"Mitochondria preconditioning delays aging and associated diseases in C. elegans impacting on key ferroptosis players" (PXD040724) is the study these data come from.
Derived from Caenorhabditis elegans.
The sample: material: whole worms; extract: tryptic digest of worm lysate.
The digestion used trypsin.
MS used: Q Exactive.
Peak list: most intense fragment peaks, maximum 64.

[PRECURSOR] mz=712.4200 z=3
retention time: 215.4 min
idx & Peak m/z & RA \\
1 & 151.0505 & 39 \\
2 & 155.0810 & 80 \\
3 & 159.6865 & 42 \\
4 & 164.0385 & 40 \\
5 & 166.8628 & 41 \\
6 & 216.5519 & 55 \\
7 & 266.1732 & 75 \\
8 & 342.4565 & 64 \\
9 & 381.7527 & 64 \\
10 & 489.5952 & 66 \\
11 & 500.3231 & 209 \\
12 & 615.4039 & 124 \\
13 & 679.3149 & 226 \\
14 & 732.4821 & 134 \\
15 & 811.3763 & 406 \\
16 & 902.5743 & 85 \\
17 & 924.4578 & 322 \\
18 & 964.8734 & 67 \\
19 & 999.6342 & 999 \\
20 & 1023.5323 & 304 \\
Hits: {"HSMLGLGDIVIPGIFIALLR": "90%"}
Formula: C100H167N25O24S | Precursor mass error: +2.1 ppm | Backbone bonds with an ion: 6 of 19 | Source protein: Intramembrane protease 2 (imp-2, P49049) | Location: 346-365 | Organism: Caenorhabditis elegans | Measured neutral mass: 2134.238 Da
Ion assignments:
  999.6342 y9
  811.3763 b8
  924.4578 b9
  1023.5323 b10
  500.3231 y9 2+
  732.4821 y6
  902.5743 y8
  155.0810 PG internal